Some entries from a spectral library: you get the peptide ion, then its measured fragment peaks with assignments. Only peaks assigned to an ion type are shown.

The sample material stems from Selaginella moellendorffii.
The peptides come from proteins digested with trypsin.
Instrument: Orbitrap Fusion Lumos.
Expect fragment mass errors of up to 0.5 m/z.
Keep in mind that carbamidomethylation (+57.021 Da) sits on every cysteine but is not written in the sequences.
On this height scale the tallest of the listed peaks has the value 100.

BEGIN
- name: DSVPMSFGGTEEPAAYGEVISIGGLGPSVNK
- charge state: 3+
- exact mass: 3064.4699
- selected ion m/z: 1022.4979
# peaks
544.45 (30) [y5]  601.47 (57) [y6]  602.48 (14) [y6 isotope]  714.63 (12) [y7]  764.50 (14) [b7]  771.64 (44) [y8]  772.71 (15) [y8 isotope]  828.68 (100) [y9]  829.71 (34) [y9 isotope]  913.68 (15) [b18++]
941.85 (19) [y10]  942.87 (13) [y10 isotope]  963.38 (40) [b19++]  979.89 (15) [y20++]  1108.76 (13) [b11]  1111.00 (61) [b22-H2O++]  1141.86 (13) [y12]  1152.07 (21) [y24++]  1176.91 (22) [b24++]  1233.20 (19) [b25++]
1237.75 (38) [b12]  1238.71 (20) [b12 isotope]  1252.98 (17) [b26-H2O++]  1261.99 (27) [b26++]  1640.01 (12) [b16]  1640.97 (13) [b16 isotope]
END
How sure: firm

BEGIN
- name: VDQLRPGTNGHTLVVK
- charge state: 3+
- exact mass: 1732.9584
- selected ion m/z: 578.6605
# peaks
215.16 (5) [b2]  491.39 (9) [b9++]  507.53 (58) [y14+++]  559.62 (18) [y5]  561.65 (44) [y11++]  612.52 (11) [b5]  638.73 (10) [b12++]  640.10 (21) [y12++]  696.59 (50) [y13++ or y6]  745.29 (27) [b14++]
760.81 (100) [y14++]  766.34 (5) [b7]  785.45 (10) [b15-H2O++]  794.88 (33) [b15++]  818.31 (71) [y15++]
END
How sure: firm